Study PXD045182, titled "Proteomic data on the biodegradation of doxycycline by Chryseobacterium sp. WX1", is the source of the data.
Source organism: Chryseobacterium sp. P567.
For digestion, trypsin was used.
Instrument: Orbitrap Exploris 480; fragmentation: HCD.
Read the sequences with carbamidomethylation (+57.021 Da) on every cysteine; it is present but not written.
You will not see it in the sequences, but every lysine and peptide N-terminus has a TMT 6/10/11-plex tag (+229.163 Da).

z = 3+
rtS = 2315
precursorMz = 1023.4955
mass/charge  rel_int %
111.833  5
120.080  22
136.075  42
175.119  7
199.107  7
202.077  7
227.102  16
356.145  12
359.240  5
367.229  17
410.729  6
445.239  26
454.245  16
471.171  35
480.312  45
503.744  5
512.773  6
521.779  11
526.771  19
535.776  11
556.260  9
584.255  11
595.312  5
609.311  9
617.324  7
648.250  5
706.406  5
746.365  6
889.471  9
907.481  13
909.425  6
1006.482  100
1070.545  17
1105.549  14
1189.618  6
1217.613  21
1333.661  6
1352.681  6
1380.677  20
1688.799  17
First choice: HIPEGGSYFYPEEDLVPYQ(deam)EEIAR
Conf.: 99%
Not ruled out: none
Modified residues: deamidation on Q19
Chemical formula: C138[13C]4H203N30[15N]O45
Theoretical neutral mass: 3067.4654 Da
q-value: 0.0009
Protein match: Erythromycin biosynthesis protein CIII-like C-terminal domain-containing protein (EU348_06900, A0A411DKM4)
Order not fixed by the main ion series: P3-E4, P11-E13, D14-L15, I22-A23
Assigned peaks: 120.080 = imm F, 136.075 = imm Y, 175.119 = y(1), 199.107 = int. PE-CO, 227.102 = int. PE, 356.145 = int. PEE, 359.240 = y(3), 367.229 = b(1), 410.729 = b(6)++, 445.239 = b(7)-H2O++, 454.245 = b(7)++, 471.171 = int. PEED, 480.312 = b(2), 503.744 = y(8)++, 526.771 = b(8)-H2O++, 535.776 = b(8)++, 584.255 = int. PEEDL, 609.311 = b(9)++, 617.324 = y(5), 648.250 = int. PYQ(deam)EE, 706.406 = b(4), 746.365 = y(6), 889.471 = b(7)-H2O, 907.481 = b(7), 909.425 = y(7), 1006.482 = y(8), 1070.545 = b(8), 1105.549 = y(9), 1189.618 = a(9), 1217.613 = b(9), 1333.661 = y(11), 1352.681 = a(10), 1380.677 = b(10), 1688.799 = y(14)